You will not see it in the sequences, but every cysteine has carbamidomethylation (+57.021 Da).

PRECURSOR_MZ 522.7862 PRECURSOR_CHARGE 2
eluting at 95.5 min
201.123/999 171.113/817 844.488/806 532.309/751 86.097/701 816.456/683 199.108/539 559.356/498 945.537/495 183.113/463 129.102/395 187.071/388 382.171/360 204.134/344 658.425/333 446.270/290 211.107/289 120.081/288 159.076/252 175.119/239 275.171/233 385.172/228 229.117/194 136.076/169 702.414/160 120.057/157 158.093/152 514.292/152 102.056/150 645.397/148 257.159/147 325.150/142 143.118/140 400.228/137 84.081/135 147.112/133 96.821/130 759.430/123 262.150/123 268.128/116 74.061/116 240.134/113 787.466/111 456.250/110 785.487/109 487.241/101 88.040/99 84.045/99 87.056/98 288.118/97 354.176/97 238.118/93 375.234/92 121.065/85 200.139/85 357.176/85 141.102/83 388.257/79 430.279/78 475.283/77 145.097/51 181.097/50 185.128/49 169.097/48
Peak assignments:
  147.112 y1+
  204.134 y2+
  275.171 y3+
  388.257 y4+
  475.283 y5+
  532.309 y6+
  645.397 y7+
  702.414 y8+
  759.430 y9+
  816.456 y10+
  229.117 b2+
  129.102 y1-H2O+
  257.159 y3-H2O+
  514.292 y6-H2O+
  211.107 b2-H2O+
  268.128 b3-H2O+
  325.150 b4-H2O+
  382.171 b5-H2O+
  102.056 a1+
  201.123 a2+
  84.045 imm. E-H2O
  84.081 imm. K-NH3
  86.097 imm. L/I
Proposed peptide: EVGGGLGSLAGK
Certainty: 99%
Also possible: none found
Chemical formula: C44H77N13O16 | Precursor mass error: -3.1 ppm | Bonds covered: 10 of 11 | Measured neutral mass: 1043.558 Da | Peptide ends: one end was not made by the enzyme | Order not fixed by the main ion series: E1-V2

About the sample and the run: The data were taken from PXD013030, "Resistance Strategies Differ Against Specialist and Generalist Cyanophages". Conditions of this sample: organism: Synechococcus; treatment: uninfected. Digestion of the proteins employed trypsin. The instrument was Q Exactive, and the fragmentation method was HCD.